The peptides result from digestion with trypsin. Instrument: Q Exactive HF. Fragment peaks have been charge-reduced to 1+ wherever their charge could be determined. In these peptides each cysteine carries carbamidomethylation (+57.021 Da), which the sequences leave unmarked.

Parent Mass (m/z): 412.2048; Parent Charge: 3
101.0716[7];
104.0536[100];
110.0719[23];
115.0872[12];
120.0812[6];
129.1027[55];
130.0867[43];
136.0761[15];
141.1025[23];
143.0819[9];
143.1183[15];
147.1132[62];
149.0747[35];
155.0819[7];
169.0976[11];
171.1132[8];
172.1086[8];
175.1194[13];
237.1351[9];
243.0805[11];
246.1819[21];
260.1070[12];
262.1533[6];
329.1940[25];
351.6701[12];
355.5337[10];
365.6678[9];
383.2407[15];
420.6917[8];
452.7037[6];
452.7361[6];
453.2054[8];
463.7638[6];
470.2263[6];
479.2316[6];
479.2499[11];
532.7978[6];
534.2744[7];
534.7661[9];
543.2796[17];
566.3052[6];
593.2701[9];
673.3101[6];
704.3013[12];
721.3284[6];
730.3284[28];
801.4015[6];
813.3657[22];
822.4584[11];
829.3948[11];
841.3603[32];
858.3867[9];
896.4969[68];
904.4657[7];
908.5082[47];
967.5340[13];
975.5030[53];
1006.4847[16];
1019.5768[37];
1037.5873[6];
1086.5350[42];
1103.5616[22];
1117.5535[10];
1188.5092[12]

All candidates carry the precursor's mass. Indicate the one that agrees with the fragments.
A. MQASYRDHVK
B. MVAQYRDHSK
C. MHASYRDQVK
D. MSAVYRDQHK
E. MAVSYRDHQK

Final answer: A, MQASYRDHVK.

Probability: 99%
Peaks accounted for: M immonium = 104.0536; y1 = 147.1132; y1-H2O = 129.1027; y8 = 975.5030; y1-NH3 = 130.0867; y9-NH3 = 1086.5350; H immonium = 110.0719; y9 = 1103.5616; y2 = 246.1819; y9-H2O 2+ = 543.2796; Y immonium = 136.0761; y3 = 383.2407; b2 = 260.1070; b2-NH3 = 243.0805; y8-H2O 2+ = 479.2499; y7 = 904.4657; Q immonium = 101.0716; y7 2+ = 452.7361